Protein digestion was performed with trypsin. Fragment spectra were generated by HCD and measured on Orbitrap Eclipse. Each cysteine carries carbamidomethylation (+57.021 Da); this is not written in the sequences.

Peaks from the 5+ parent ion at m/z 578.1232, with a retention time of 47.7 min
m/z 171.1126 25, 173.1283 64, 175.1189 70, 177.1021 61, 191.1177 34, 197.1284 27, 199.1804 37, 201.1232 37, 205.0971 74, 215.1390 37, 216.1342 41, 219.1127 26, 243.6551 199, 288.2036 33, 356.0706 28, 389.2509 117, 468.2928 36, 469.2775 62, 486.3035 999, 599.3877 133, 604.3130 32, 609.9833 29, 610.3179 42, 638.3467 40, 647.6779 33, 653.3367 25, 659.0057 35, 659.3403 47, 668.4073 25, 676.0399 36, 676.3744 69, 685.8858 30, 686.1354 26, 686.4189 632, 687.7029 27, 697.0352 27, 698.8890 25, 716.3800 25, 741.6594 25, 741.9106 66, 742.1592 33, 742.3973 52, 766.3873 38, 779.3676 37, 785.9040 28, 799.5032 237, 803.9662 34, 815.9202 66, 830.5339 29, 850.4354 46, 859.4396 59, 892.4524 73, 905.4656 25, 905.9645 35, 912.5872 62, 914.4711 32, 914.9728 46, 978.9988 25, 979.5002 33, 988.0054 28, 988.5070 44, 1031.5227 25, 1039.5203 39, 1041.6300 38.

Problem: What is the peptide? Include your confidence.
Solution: FGNSSKASLFLQHNVSKEIISLPTLR
How sure: 99%

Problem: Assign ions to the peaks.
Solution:
175.1189  y1
288.2036  y2
389.2509  y3
486.3035  y4
243.6551  y4²⁺
599.3877  y5
686.4189  y6
799.5032  y7
912.5872  y8
1041.6300  y9
803.9662  y14²⁺
205.0971  b2
779.3676  b8
892.4524  b9
1039.5203  b10
766.3873  b14²⁺
815.9202  b15²⁺
859.4396  b16²⁺
988.0054  b18²⁺
659.0057  b18³⁺
468.2928  y4-H2O
469.2775  y4-NH3
668.4073  y6-H2O
850.4354  b16-H2O²⁺
914.4711  b17-H2O²⁺
914.9728  b17-NH3²⁺
978.9988  b18-H2O²⁺
979.5002  b18-NH3²⁺
177.1021  a2
173.1283  internal SL-CO
197.1284  internal TL-H2O
201.1232  internal SL
215.1390  internal TL
216.1342  internal SK
659.3403  b18³⁺ M+1
988.5070  b18²⁺ M+1

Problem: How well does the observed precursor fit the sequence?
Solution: That is an error of +1.1 ppm, since the calculated m/z is 578.1225.

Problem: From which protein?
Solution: Isoleucine--tRNA ligase, cytoplasmic (IleRS, Q8MSW0), residues 1119 to 1144.

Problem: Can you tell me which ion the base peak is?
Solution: m/z 486.3035 = y4; the last 4 residues (PTLR), charge 1+.